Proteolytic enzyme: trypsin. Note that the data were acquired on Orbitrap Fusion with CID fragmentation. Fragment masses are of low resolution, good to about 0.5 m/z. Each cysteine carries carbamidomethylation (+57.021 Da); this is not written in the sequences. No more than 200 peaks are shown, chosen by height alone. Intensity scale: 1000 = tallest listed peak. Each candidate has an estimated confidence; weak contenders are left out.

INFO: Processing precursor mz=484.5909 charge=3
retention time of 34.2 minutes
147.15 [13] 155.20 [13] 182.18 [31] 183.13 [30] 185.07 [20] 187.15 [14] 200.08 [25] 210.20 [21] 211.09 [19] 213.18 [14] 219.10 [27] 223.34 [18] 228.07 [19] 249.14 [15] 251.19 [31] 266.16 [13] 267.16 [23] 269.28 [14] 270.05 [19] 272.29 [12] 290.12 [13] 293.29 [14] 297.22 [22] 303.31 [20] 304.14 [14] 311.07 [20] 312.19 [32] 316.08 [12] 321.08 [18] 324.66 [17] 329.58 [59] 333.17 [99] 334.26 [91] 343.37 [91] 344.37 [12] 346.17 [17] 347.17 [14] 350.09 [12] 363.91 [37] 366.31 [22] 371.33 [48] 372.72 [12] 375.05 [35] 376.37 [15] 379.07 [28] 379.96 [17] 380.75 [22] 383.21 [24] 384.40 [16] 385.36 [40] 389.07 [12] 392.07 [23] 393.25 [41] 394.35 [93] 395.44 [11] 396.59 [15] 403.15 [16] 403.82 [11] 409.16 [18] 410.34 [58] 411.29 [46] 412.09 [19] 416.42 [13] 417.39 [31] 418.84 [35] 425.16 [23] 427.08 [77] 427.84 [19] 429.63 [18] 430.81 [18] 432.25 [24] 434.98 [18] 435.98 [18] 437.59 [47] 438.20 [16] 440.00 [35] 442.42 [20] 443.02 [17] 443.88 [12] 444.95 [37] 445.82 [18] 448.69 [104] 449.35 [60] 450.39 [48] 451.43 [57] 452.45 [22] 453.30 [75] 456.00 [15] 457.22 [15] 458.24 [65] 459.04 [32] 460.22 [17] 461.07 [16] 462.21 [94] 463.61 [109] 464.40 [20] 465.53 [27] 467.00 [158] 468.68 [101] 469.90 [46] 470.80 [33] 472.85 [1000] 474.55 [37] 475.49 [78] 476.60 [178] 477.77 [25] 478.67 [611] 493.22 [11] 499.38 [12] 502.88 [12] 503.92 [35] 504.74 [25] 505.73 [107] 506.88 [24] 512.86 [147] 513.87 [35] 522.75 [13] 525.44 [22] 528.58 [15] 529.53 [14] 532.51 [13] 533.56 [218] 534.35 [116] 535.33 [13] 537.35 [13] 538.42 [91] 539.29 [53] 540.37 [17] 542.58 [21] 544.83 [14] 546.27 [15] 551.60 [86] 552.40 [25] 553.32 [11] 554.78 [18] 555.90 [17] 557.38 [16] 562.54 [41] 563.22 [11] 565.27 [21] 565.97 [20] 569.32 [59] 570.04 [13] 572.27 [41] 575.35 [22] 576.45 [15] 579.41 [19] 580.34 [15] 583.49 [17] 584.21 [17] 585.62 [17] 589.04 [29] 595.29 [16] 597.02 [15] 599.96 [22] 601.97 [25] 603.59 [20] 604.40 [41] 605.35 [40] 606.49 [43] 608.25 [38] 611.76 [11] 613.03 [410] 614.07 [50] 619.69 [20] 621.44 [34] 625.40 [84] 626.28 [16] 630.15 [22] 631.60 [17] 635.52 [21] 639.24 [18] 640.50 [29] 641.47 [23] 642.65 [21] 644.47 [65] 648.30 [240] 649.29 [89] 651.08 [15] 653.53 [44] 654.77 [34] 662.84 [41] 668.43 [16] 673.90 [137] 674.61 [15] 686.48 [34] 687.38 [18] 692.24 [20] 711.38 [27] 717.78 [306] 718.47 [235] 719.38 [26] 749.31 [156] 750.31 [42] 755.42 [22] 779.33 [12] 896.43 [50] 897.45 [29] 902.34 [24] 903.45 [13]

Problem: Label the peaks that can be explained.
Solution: 333.17: y3 +GEK, 462.21: y4 +E, 648.30: y6 +DA, 749.31: y7 +T, 896.43: y8 +F, 448.69: y8 2+, 512.86: y9 2+ +K, 613.03: y11 2+ +TV, 538.42: b5-H2O, 343.37: b6-H2O 2+, 478.67: prec-H2O 3+, 649.29: y6 isotope, 750.31: y7 isotope, 897.45: y8 isotope

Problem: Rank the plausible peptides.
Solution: QVTVKFTDAEGEK
Confidence: near certain, 99%
Other possibilities: none in contention

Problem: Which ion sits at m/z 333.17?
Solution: You are looking at y3 at m/z 333.17, which corresponds to the last 3 residues (GEK), charge 1+.